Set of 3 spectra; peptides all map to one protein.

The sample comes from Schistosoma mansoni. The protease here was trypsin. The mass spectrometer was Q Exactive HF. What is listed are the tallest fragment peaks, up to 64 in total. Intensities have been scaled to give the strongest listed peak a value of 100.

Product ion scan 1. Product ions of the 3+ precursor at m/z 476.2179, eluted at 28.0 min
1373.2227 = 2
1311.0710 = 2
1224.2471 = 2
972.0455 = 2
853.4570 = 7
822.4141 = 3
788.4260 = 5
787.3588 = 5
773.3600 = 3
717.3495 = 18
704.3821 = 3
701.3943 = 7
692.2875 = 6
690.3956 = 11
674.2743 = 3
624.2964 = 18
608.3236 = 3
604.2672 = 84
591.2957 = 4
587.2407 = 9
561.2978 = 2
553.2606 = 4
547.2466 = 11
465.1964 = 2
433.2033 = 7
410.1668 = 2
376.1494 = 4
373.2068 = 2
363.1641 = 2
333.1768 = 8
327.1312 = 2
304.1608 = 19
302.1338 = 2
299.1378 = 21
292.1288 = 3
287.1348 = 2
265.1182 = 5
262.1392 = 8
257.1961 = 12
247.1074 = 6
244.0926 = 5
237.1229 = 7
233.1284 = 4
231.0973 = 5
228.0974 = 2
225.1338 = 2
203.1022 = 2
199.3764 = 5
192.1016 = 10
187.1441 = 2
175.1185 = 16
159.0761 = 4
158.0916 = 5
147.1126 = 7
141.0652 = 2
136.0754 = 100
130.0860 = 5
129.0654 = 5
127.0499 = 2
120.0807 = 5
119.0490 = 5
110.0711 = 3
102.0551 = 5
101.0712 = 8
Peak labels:
102.06 imm(E)
136.08 imm(Y)
141.07 int AS-H2O
158.09 y1-NH3
159.08 int AS
175.12 y1
203.10 int TE-CO
231.10 int TE
237.12 a2
244.09 int NE
247.11 b2-H2O
265.12 b2
287.13 y2-NH3
302.13 int TEA
304.16 y2
376.15 b3-H2O
433.20 y3
465.20 b4
547.25 y4
587.24 y5-NH3
604.27 y5
692.29 b7-H2O
717.35 y6
Plausible peptides:
  YTEASGTLGNEER 0.99
Likely interfering peptide: YYAGYADK (2+, m/z 475.72): y1 147.11, y2 262.14, b2 327.13, y3 333.18, y5 553.26, y6 624.30, y7 787.36

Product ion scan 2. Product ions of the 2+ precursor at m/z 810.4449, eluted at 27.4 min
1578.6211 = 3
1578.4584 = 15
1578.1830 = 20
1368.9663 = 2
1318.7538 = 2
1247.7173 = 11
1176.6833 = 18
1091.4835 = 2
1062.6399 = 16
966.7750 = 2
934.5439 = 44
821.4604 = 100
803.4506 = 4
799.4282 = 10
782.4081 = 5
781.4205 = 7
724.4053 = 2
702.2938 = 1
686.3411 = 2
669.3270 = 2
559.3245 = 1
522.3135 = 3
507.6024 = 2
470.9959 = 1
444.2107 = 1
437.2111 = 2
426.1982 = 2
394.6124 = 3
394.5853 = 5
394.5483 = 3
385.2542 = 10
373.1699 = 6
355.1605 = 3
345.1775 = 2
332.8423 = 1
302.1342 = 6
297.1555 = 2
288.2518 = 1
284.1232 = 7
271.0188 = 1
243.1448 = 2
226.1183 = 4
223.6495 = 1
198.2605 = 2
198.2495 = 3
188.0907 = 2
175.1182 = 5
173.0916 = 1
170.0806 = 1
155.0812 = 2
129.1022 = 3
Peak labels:
155.08 b2-H2O
173.09 b2
175.12 y1
243.14 int NK
284.12 b3-H2O
302.13 b3
345.18 a4
355.16 b4-H2O
373.17 b4
385.25 y3
426.20 b5-H2O
437.21 int PTTH
444.21 b5
522.31 y4
686.34 b7
724.41 y6
781.42 b8-H2O
782.41 b8-NH3
799.43 b8
803.45 y7-H2O
821.46 y7
934.54 y8
1062.64 y9
1176.68 y10
1247.72 y11
1318.75 y12
Plausible peptides:
  ATEAANKLPTTHPIR 0.99

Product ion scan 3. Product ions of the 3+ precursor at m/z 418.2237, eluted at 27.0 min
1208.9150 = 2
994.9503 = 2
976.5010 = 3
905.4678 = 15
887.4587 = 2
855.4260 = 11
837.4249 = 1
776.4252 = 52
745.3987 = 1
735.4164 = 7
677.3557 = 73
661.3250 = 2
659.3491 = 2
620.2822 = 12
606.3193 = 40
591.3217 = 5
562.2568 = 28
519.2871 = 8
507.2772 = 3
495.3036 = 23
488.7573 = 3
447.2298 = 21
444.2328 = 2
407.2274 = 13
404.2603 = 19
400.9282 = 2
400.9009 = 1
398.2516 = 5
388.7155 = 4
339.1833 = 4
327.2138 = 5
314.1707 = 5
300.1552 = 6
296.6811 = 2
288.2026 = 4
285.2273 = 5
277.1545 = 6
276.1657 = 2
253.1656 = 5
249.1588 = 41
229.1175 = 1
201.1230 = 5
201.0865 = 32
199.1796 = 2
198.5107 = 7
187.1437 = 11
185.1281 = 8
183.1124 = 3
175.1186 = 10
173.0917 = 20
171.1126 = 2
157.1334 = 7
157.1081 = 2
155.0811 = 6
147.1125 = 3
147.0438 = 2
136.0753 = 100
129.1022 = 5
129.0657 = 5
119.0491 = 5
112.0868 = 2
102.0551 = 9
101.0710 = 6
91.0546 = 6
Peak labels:
102.06 imm(E)
112.09 imm(R-NH3)
136.08 imm(Y)
157.11 y1-H2O
157.13 int LA-CO
171.11 int VA
173.09 int AE-CO
175.12 y1
185.13 int LA
201.09 int AE
201.12 int EV-CO
229.12 int EV
249.16 a2
276.17 y2
277.15 b2
300.16 int AEV
314.17 int LAE
339.18 y6²⁺
388.72 y7²⁺
404.26 y3
444.23 y8-H2O²⁺
488.76 y9²⁺
519.29 y4
606.32 y5
659.35 y6-H2O
677.36 y6
776.43 y7
887.46 y8-H2O
905.47 y8
976.50 y9
Plausible peptides:
  YLAEVASDKTR 0.99

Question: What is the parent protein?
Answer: 14-3-3 protein, putative (G4LUI7).

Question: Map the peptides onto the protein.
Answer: YTEASGTLGNEER (40-52), YLAEVASDKTR (139-149), ATEAANKLPTTHPIR (163-177).

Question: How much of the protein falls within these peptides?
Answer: They account for 39 of the protein's 251 residues (16%).